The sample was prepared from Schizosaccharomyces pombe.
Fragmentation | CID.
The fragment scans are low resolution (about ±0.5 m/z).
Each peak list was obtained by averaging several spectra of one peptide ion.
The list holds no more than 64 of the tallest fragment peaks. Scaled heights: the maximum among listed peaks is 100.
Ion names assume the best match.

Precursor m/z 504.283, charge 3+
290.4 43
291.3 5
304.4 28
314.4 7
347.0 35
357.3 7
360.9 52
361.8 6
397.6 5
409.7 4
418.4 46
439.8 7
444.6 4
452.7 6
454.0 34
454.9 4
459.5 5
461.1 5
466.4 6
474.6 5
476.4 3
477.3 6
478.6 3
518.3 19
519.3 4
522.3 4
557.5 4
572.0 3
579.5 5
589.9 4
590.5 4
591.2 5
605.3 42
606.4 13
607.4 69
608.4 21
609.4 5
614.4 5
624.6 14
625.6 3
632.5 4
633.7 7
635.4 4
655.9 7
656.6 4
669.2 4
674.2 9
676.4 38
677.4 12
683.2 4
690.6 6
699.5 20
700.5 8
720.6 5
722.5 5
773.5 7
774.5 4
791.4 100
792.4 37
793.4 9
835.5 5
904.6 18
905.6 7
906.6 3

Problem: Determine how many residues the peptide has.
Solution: Length: 14 residues.

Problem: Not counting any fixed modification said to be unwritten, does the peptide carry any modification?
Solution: No, none.

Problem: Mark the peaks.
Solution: 304.4 is b5++; 357.3 is b3; 360.9 is b6++; 418.4 is b7++; 454.0 is b8++; 477.3 is b4-NH3; 518.3 is y5; 519.3 is y5 isotope; 589.9 is b11++; 605.3 is y6; 606.4 is y6 isotope; 607.4 is b5; 608.4 is b5 isotope; 624.6 is b12-H2O++; 655.9 is y12++; 674.2 is b13-H2O++ or b13-NH3++; 676.4 is y7; 677.4 is y7 isotope; 699.5 is y13++; 720.6 is b6; 791.4 is y8; 792.4 is y8 isotope; 835.5 is b7; 904.6 is y9; 905.6 is y9 isotope

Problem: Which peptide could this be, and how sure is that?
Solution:
1. ISRHIIDASGQSVK (firm)

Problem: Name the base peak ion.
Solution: The signal at m/z 791.4 corresponds to y8, namely the last 8 residues (DASGQSVK), charge 1+.

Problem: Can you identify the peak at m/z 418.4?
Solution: The ion b7++ gives the peak at m/z 418.4; it corresponds to the first 7 residues (ISRHIID), charge 2+.

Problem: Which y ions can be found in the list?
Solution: y5, y6, y7, y8, y9, y12 and y13.

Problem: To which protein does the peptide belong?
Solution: Protein psi1 (psi1, Q09912), residues 228 to 241.